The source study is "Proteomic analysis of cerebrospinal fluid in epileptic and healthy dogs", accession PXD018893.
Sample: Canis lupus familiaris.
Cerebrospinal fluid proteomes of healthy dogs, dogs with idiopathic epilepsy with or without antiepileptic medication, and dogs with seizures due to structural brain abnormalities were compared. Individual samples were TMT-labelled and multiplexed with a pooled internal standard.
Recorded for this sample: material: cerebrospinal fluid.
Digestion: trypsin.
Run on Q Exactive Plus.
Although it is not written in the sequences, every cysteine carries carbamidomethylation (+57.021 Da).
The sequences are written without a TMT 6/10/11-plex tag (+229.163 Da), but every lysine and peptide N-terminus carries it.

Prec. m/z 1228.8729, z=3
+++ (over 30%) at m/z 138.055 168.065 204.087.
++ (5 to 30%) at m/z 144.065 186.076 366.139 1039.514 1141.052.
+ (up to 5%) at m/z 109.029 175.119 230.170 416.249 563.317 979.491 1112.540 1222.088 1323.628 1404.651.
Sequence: WFTSGLASN(HexNAc5Hex4Fuc1)SSWFR [high]
PTMs: an N-glycan of composition HexNAc5Hex4Fuc1 on N9 | Precursor mass error: -0.2 ppm | Bond coverage: 3 of 13 | Neutral mass: 3683.597 Da | Stretches of unproven order: T3-F13
Annotated peaks: {"175.119": "y1", "416.249": "b1", "563.317": "b2", "138.055": "ox HexNAc fragment", "144.065": "ox HexNAc fragment", "168.065": "ox HexNAc-2H2O", "186.076": "ox HexNAc-H2O", "204.087": "ox HexNAc", "366.139": "ox HexHexNAc", "1039.514": "Y1^2", "1112.540": "Y1+Fuc^2", "1141.052": "Y2^2", "1222.088": "Y3^2", "230.170": "tag ion"}